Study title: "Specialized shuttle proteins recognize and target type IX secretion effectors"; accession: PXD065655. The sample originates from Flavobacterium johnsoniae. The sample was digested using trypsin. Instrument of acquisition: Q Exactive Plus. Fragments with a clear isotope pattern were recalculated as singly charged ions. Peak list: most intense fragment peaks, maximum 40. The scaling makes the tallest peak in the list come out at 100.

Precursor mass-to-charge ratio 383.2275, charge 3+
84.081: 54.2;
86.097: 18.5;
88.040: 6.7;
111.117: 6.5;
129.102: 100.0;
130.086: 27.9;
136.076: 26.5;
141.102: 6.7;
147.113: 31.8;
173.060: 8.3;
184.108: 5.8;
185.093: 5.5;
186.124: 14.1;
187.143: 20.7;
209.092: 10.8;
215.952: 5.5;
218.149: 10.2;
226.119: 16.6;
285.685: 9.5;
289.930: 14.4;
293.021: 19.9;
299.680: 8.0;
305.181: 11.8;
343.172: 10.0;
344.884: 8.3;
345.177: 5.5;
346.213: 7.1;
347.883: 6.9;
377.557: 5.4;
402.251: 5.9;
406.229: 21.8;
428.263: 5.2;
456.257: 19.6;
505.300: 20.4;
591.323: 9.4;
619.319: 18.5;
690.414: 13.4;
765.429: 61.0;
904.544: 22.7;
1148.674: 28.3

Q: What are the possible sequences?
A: DKTIK[Carbamidomethyl]VTSAK (fairly confident)

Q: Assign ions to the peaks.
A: 129.10 [y(1)-H2O], 84.08 [imm. K-NH3], 147.11 [y(1)], 130.09 [y(1)-NH3], 904.54 [y(8)], 406.23 [y(4)], 505.30 [y(5)], 86.10 [imm. L/I], 226.12 [b(2)-H2O], 690.41 [y(6)], 305.18 [y(3)], 218.15 [y(2)], 344.88 [y(9)³⁺], 88.04 [a(1)], 402.25 [y(7)²⁺], 345.18 [b(3)]